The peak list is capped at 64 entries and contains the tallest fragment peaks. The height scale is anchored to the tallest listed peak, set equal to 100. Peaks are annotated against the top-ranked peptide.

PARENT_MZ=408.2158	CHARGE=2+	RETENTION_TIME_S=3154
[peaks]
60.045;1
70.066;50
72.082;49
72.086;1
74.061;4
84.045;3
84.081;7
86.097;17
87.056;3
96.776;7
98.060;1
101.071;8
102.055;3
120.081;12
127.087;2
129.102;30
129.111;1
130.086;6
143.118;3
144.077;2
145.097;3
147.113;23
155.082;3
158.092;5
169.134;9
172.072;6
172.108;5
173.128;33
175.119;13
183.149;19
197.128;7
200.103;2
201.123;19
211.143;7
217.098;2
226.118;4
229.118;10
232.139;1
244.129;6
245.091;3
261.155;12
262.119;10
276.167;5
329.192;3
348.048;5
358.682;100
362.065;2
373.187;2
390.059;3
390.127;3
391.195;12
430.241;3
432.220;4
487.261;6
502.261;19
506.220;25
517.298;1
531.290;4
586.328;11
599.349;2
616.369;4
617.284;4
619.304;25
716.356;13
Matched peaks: 175.119 (y1) | 391.195 (y3) | 506.220 (y4) | 619.304 (y5) | 716.356 (y6) | 358.682 (y6^2) | 197.128 (b2) | 158.092 (y1-NH3) | 373.187 (y3-H2O) | 169.134 (a2) | 183.149 (internal PL-CO) | 201.123 (internal LD-CO) | 211.143 (internal PL) | 229.118 (internal LD) | 60.045 (Imm-S) | 70.066 (Imm-P) | 72.082 (Imm-V) | 84.045 (Imm-E-H2O) | 86.097 (Imm-L/I) | 102.055 (Imm-E)
Plausible peptides:
#1 VPLDSER (0.95)
PTMs: none; Calculated monoisotopic mass: 814.4185 Da; Error: -1.8 ppm; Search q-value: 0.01; Measured neutral mass: 814.417 Da; Order not shown by the fragments: S5-E6

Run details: Conditions of this sample: organism: Synechococcus; treatment: cyanophage infection. The protein sample was treated with trypsin for digestion. The instrument in this experiment was Q Exactive; ions were fragmented by HCD.